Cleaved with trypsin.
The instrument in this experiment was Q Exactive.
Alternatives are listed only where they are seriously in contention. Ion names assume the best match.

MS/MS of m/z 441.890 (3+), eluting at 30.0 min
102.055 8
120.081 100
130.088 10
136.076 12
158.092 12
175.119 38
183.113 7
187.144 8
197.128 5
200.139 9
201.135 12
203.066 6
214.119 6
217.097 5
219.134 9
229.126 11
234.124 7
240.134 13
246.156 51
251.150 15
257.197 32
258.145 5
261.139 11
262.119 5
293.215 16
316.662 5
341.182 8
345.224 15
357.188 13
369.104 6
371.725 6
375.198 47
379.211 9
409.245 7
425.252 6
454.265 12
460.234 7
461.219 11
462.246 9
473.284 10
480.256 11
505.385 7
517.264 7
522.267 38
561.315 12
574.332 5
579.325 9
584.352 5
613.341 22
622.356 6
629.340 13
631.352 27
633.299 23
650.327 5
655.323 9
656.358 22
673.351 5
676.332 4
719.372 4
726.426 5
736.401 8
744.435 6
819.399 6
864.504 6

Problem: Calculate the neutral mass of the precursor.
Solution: It is 1322.648 Da, since (m/z − 1.00728) × 3 gives that value.

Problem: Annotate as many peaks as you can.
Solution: 175.119: y_1 | 246.156: y_2 | 375.198: y_3 | 522.267: y_4 | 650.327: y_5 | 258.145: b_2 | 158.092: y_1-NH3 | 357.188: y_3-H2O | 633.299: y_5-NH3 | 316.662: y_5-H2O^2+ | 240.134: b_2-H2O | 341.182: b_3-H2O | 454.265: b_4-H2O | 102.055: a_1 | 203.066: int SD | 120.081: imm F

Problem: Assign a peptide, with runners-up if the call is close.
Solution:
  EKTLSDQFEAR: confident